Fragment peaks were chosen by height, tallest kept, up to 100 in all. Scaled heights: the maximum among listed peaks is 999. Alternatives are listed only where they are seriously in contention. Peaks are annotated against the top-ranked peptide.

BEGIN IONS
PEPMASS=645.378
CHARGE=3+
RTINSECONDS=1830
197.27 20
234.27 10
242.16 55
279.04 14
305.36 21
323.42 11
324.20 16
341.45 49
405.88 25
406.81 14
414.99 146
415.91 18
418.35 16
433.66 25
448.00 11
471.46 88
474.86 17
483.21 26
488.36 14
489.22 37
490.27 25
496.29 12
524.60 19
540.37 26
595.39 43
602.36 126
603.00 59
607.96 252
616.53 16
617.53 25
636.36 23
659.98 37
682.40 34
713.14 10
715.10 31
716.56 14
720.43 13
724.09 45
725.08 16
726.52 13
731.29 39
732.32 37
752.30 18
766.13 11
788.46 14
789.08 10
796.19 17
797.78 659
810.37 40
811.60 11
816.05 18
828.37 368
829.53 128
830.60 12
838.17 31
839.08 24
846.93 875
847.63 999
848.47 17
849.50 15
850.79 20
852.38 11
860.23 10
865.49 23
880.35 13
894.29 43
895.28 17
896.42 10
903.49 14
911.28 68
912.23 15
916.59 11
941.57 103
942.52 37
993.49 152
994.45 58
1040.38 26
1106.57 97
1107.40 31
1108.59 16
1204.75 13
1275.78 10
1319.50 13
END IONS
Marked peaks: {"y(5)": 489.22, "y(6) +K": 617.53, "y(8) +PN": 828.37, "y(8)^2": 414.99, "y(9) +L": 941.57, "y(9)^2": 471.46, "y(14)^2": 797.78, "y(15)^2 +V": 846.93, "y(16)^2 +K": 911.28, "y(16)^3": 607.96, "b(2) +IK": 242.16, "b(8)": 993.49, "b(9) +L": 1106.57, "y(8)-H2O^2": 405.88, "y(11)^2 or b(10)^2": 602.36, "y(8) iso1": 829.53, "y(9) iso1": 942.52, "b(8) iso1": 994.45, "b(9) iso1": 1107.40}
Candidate sequences:
#1 IKVFQDYVLPNKALASK (confidence 99%)
Modified residues: none
Molecular formula: C91H148N22O24
Share of listed intensity explained: 59%
Precursor neutral mass: 1933.112 Da

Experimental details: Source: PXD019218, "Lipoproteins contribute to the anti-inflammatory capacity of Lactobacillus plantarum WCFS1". The analysed material came from Lactiplantibacillus plantarum WCFS1. Recorded for this sample: strain: WCFS1; material: culture supernatant proteins; medium: chemically defined medium; extract: TCA precipitation, SDS-PAGE gel slices; genotype: lgt deletion mutant; fraction: gel slice 5. The digesting enzyme was trypsin. Mass spectrometer: LTQ Orbitrap. Fragmentation method: CID. MS2 resolution: low (0.5 m/z tolerance).